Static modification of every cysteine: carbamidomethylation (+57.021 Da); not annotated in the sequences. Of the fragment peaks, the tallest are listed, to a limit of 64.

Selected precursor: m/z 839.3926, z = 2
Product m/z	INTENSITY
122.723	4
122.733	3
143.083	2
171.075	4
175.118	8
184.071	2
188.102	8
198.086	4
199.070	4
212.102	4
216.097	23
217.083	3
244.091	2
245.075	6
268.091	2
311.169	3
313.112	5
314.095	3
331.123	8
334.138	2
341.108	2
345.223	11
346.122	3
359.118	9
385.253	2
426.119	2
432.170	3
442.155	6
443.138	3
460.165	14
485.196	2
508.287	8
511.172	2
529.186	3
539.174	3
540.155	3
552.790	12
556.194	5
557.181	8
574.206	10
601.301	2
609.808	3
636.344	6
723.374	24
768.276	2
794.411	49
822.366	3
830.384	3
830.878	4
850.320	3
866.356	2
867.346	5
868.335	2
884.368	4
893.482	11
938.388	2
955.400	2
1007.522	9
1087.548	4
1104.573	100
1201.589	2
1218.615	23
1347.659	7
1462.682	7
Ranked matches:
1. NTDENPNVASQYGIR (prob. 99%)
Chemical formula: C69H108N22O27
Theoretical neutral mass: 1676.7754 Da
Explained intensity: 90%
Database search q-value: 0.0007
Order not shown by the fragments: N1-T2, G13-I14
Peak labels:
y1+ 175.12
y3+ 345.22
y4+ 508.29
y5+ 636.34
y6+ 723.37
y7+ 794.41
y8+ 893.48
y9+ 1007.52
y10+ 1104.57
y10++ 552.79
y11+ 1218.62
y11++ 609.81
y12+ 1347.66
y13+ 1462.68
b2+ 216.10
b3+ 331.12
b4+ 460.17
b5+ 574.21
b8+ 884.37
b9+ 955.40
y10-NH3+ 1087.55
y11-NH3+ 1201.59
y11-NH3++ 601.30
b2-H2O+ 198.09
b2-NH3+ 199.07
b3-H2O+ 313.11
b3-NH3+ 314.10
b4-H2O+ 442.16
b4-NH3+ 443.14
b5-H2O+ 556.19
b5-NH3+ 557.18
b7-NH3+ 768.28
b8-H2O+ 866.36
b8-NH3+ 867.35
b9-NH3+ 938.39
a2+ 188.10
a4+ 432.17
p-H2O++ 830.38
p-NH3++ 830.88
internal NP 212.10
internal EN 244.09
internal DE 245.08
internal PNV 311.17
internal DEN-H2O 341.11
internal TDE 346.12
internal DEN 359.12

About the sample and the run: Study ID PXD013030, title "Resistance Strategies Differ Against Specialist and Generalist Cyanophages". Proteolysis was carried out with trypsin. Spectra from Q Exactive, fragmentation method HCD.